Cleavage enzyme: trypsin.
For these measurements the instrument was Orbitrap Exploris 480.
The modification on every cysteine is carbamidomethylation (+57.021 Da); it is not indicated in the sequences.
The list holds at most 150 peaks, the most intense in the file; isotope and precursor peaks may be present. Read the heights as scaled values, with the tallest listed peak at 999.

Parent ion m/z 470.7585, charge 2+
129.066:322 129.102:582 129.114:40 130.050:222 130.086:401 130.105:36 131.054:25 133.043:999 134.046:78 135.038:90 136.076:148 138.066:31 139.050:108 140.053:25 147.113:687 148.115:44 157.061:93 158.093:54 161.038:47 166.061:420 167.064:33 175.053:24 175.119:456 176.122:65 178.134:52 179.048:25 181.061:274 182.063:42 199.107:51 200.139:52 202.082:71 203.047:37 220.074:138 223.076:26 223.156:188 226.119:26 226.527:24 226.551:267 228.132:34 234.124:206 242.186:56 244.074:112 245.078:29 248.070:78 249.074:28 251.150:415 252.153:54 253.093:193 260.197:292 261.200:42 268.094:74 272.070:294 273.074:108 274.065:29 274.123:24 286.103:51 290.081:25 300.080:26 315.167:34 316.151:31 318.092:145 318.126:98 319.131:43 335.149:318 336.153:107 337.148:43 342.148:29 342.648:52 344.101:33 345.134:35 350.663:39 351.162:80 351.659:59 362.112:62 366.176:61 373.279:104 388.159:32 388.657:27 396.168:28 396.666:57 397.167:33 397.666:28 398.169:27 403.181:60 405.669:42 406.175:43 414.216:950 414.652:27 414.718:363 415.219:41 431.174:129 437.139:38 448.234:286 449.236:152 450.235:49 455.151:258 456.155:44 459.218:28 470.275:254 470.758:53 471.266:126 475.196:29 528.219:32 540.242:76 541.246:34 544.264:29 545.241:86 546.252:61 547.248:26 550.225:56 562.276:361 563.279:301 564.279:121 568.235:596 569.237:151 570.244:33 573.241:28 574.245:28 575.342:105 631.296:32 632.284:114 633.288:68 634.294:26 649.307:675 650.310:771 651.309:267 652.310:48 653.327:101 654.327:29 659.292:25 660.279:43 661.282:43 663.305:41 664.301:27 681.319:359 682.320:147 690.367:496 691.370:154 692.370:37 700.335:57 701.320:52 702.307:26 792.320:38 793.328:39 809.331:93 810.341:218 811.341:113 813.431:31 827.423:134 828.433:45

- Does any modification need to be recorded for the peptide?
  No, none.

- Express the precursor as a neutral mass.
  (m/z − 1.00728) × 2 = 939.502 Da.

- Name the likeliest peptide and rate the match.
  IHDSDILK
Match probability: 0.99

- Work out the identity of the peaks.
  147.113 is y1+, 260.197 is y2+, 373.279 is y3+, 575.342 is y5+, 690.367 is y6+, 827.423 is y7+, 414.216 is y7++, 251.150 is b2+, 366.176 is b3+, 568.235 is b5+, 681.319 is b6+, 129.102 is y1-H2O+, 130.086 is y1-NH3+, 242.186 is y2-H2O+, 550.225 is b5-H2O+, 663.305 is b6-H2O+, 223.156 is a2+, 540.242 is a5+, 653.327 is a6+, 470.758 is prec++, 300.080 is internal DSD-H2O, 316.151 is internal SDI, 318.092 is internal DSD, 431.174 is internal DSDI, 455.151 is internal HDSD, 148.115 is y1+ 13C, 252.153 is b2+ 13C, 261.200 is y2+ 13C, 414.718 is y7++ 13C, 415.219 is y7++ 13C2, 456.155 is internal HDSD 13C, 541.246 is a5+ 13C, 569.237 is b5+ 13C, 570.244 is b5+ 13C2, 654.327 is a6+ 13C, 682.320 is b6+ 13C, 691.370 is y6+ 13C, 692.370 is y6+ 13C2, 828.433 is y7+ 13C

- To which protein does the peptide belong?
  Uncharacterized protein (Ferpe_1377, H9UD60), residues 174 to 181 (not unique: other genes encoding it, 1).

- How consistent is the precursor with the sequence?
  Theory gives m/z 470.7585; the error is then -0.1 ppm.

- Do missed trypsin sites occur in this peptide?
  No missed cleavages.